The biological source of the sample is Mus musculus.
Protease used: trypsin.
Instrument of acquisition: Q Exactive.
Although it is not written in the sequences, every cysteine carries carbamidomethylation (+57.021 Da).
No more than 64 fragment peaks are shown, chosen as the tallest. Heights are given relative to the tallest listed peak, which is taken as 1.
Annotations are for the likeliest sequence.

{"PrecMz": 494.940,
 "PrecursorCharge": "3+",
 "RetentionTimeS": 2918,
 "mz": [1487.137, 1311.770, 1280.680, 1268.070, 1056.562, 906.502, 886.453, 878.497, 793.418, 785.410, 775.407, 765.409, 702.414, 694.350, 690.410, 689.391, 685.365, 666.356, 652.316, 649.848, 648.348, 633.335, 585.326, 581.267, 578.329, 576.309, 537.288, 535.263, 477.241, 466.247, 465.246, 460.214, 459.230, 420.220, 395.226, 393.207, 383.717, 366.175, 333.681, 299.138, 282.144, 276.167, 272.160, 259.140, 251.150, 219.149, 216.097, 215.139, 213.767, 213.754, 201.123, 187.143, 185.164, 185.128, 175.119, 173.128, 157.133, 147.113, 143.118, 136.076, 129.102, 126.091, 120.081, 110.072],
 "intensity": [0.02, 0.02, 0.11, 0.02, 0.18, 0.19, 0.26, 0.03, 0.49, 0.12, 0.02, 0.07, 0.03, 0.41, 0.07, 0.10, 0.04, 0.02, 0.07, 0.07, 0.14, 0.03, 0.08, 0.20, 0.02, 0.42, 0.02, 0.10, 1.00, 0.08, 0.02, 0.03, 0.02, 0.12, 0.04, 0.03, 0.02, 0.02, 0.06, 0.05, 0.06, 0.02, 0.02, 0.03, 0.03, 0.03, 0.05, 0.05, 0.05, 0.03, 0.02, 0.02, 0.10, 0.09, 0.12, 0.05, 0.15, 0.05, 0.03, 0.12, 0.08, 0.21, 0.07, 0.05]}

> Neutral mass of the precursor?
1481.798 Da [(m/z − 1.00728) × 3].

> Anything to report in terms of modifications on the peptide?
Yes. Modification list: acetylation on K5.

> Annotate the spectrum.
y1+ +R at 175.12 | y2+ +T at 276.17 | y4+ +CV at 535.26 | y5+ +I at 648.35 | y6+ +H at 785.41 | y6++ at 393.21 | y7+ +T at 886.45 | y8+ +K(ac) at 1056.56 | y9++ +L at 585.33 | y10++ +E at 649.85 | y11++ +A at 685.37 | b2+ +LA at 185.13 | y2-NH3+ at 259.14 | y10-H2O+ at 1280.68 | a2+ at 157.13 | immonium H at 110.07 | immonium K(ac)-NH3 at 126.09 | immonium K(ac) at 143.12

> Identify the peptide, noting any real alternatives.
{"LAELK(ac)THICVTR": 0.99}
Probably co-isolated: SQIHDIVLVGGSTR [z=3] - b2+ at 216.10 | y4+ at 420.22 | y5+ at 477.24 | y6+ at 576.31 | b5+ at 581.27 | y7+ at 689.39 | b6+ at 694.35 | b7+ at 793.42 | b8+ at 906.50